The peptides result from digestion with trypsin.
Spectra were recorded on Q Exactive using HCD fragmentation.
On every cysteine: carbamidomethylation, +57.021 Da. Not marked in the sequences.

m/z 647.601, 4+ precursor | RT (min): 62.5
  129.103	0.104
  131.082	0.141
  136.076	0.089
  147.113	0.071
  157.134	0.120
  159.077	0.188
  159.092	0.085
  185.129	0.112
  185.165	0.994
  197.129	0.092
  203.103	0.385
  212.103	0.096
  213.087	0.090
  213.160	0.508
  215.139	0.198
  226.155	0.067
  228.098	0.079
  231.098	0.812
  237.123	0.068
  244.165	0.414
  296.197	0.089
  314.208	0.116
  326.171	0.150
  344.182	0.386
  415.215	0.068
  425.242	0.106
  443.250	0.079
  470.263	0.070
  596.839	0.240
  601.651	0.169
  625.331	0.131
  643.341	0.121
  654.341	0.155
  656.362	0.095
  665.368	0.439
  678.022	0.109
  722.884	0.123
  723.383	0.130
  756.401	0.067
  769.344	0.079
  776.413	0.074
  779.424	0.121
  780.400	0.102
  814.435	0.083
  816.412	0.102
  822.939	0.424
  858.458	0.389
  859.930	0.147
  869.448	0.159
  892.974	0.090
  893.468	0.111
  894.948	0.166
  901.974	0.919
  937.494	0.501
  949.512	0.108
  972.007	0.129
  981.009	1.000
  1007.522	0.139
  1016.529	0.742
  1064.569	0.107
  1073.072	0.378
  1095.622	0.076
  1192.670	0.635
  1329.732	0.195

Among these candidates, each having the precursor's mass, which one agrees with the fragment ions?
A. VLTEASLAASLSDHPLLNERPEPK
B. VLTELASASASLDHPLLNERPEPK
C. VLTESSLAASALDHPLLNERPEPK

Candidate B: VLTELASASASLDHPLLNERPEPK.

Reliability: 99%
Peak identities: 129.103 (y1-H2O) | 131.082 (AS-CO internal) | 147.113 (y1) | 157.134 (LA-CO internal) | 159.077 (AS internal) | 185.129 (LA internal) | 185.165 (a2) | 197.129 (LT-H2O internal) | 203.103 (TE-CO internal) | 213.087 (TE-H2O internal) | 213.160 (b2) | 215.139 (LT internal) | 226.155 (y2-H2O) | 231.098 (TE internal) | 244.165 (y2) | 296.197 (b3-H2O) | 314.208 (b3) | 326.171 (LTE-H2O internal) | 344.182 (LTE internal) | 425.242 (b4-H2O) | 443.250 (b4) | 470.263 (y4) | 596.839 (y10²⁺) | 601.651 (y16³⁺) | 625.331 (y17³⁺) | 643.341 (prec-NH3⁴⁺) | 654.341 (y18³⁺) | 656.362 (y11-H2O²⁺) | 665.368 (y11²⁺) | 678.022 (y19³⁺) | 722.884 (y12²⁺) | 723.383 (y12²⁺ 13C) | 779.424 (y13²⁺) | 814.435 (b23³⁺) | 822.939 (y14²⁺) | 858.458 (y15²⁺) | 869.448 (y7) | 892.974 (y16-H2O²⁺) | 893.468 (y16-NH3²⁺) | 901.974 (y16²⁺) | 937.494 (y17²⁺) | 972.007 (y18-H2O²⁺) | 981.009 (y18²⁺) | 1007.522 (y19-H2O²⁺) | 1016.529 (y19²⁺) | 1073.072 (y20²⁺) | 1095.622 (y9) | 1192.670 (y10) | 1329.732 (y11)